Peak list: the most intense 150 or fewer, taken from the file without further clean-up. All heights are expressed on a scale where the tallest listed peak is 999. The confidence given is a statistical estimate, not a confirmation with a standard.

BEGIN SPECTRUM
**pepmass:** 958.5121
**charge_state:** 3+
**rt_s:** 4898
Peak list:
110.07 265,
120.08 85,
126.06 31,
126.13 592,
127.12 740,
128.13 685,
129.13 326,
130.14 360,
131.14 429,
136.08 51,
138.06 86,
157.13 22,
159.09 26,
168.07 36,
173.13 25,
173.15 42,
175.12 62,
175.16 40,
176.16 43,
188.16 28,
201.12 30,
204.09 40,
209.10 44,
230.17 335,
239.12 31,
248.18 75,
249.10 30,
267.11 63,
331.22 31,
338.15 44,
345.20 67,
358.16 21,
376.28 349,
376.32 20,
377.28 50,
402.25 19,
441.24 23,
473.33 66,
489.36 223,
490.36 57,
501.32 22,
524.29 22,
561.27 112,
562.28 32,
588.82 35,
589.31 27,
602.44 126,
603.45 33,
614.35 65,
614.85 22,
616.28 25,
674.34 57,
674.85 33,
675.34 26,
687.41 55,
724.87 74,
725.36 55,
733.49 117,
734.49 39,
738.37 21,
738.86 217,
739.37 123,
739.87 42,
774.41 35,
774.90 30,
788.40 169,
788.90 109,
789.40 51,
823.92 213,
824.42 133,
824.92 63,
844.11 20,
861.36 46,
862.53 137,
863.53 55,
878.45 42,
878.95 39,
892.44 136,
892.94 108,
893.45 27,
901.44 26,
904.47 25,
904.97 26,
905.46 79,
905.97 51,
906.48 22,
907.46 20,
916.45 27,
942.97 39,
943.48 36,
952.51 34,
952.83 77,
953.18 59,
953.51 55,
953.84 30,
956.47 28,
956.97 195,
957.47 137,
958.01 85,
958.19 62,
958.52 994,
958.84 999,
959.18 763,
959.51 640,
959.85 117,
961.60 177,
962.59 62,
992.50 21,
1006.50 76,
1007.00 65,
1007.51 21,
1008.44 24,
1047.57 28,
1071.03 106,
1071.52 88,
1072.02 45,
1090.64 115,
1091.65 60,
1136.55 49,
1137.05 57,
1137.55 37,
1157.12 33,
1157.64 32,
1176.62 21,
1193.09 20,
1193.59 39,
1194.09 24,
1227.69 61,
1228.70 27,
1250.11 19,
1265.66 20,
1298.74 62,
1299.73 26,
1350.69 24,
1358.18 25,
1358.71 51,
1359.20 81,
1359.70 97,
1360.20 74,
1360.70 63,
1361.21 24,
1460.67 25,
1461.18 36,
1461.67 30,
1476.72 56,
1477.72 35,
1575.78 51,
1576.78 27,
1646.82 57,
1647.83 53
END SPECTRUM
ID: (tmt)-DTDK(tmt)EEGNEVAHEVEMIIK(tmt)
Estimated confidence: 99%
Modifications: a TMT 6/10/11-plex tag on the N-terminus, a TMT 6/10/11-plex tag on K4 and a TMT 6/10/11-plex tag on K19
Elemental formula: C115[13C]12H208N27[15N]3O42S
Monoisotopic mass: 2872.5097 Da
Error: +1.7 ppm
Intensity explained: 81%
Cleavages seen: 15 of 18
Neutral mass: 2872.514 Da
Residues whose order the peaks leave open: T2-D3, K4-E5, G7-N8
Fragment assignments:
mz,ion
958.84,parent+++ isotope
958.52,parent+++
959.18,parent+++ 2nd isotope
127.12,reporter
128.13,reporter
959.51,parent+++ 3rd isotope
126.13,reporter
131.14,reporter
130.14,reporter
376.28,y1
230.17,tag ion
129.13,reporter
110.07,Imm-H
489.36,y2
738.86,b9++
823.92,b11++
961.60,y6
788.40,b10++
862.53,y5
892.44,b12++
824.42,b11++ isotope
602.44,y3
739.37,b9++ isotope
733.49,y4
1090.64,y7
561.27,b3
788.90,b10++ isotope
892.94,b12++ isotope
1071.03,b15++
1071.52,b15++ isotope
905.46,y14-NH3++
952.83,parent-NH3+++
1006.50,b14++
345.20,b1
1007.00,b14++ isotope
614.35,y8++
267.11,HE internal
824.92,b11++ 2nd isotope
962.59,y6 isotope
1298.74,y9
1227.69,y8
1091.65,y7 isotope
953.18,parent-NH3+++ isotope
490.36,y2 isotope
674.34,b8++
1646.82,b11
1137.05,b16++ isotope
1476.72,b9
953.51,parent-NH3+++ 2nd isotope
863.53,y5 isotope
1647.83,b11 isotope
1575.78,b10
789.40,b10++ 2nd isotope
377.28,y1 isotope
1136.55,b16++
1072.02,b15++ 2nd isotope
209.10,AH internal
338.15,AHE internal
739.87,b9++ 2nd isotope
734.49,y4 isotope
1193.59,b17++ isotope
1137.55,b16++ 2nd isotope
1477.72,b9 isotope
588.82,b6++
952.51,parent-H2O+++
674.85,b8++ isotope
1157.12,y16++
603.45,y3 isotope
562.28,b3 isotope
239.12,HE-CO internal
953.84,parent-NH3+++ 3rd isotope
249.10,HE-H2O internal
1047.57,b5
893.45,b12++ 2nd isotope
1228.70,y8 isotope
1576.78,b10 isotope
589.31,b6++ isotope
675.34,b8++ 2nd isotope
1194.09,b17++ 2nd isotope
524.29,b5++
614.85,y8++ isotope
358.16,EVE internal
1007.51,b14++ 2nd isotope
1176.62,b6
1193.09,b17++

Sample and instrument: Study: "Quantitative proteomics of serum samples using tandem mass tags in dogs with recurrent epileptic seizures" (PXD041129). Origin (species): Canis lupus. The sample: material: serum. The proteins had been digested by trypsin. Instrument for these spectra: Q Exactive.